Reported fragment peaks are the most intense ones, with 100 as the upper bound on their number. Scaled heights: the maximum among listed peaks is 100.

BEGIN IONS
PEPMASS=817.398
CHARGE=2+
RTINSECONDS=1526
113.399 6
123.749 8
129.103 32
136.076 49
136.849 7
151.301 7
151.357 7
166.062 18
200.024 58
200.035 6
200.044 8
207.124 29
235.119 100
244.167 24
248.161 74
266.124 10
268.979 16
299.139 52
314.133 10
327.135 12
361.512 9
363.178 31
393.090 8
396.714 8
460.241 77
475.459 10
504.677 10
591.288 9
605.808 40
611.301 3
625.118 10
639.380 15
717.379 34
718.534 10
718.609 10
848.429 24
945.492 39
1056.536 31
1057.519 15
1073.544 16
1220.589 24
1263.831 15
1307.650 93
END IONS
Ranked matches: {"YYPHQLDEKPDTK": "confident, 99%"}
Mods: none | Share of listed intensity explained: 66% | Bonds covered: 7 of 12 | Neutral mass: 1632.781 Da
Peak labels: 129.103: y_1-H2O, 136.076: Imm-Y, 207.124: internal PH-CO, 235.119: internal PH, 248.161: y_2, 266.124: internal HQ, 299.139: a_2, 314.133: internal PDT, 327.135: b_2, 363.178: internal PHQ, 460.241: y_4, 591.288: internal PHQLD, 605.808: y_10^2+, 717.379: y_6, 945.492: y_8, 1073.544: y_9, 1307.650: y_11

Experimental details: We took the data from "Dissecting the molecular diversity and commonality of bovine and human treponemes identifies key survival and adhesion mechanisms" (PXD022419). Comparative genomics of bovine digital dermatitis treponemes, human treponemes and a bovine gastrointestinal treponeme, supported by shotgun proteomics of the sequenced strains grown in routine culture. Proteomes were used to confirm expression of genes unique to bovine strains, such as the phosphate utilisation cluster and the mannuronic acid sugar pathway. The enzyme used for digestion was trypsin. The instrument in this experiment was Q Exactive.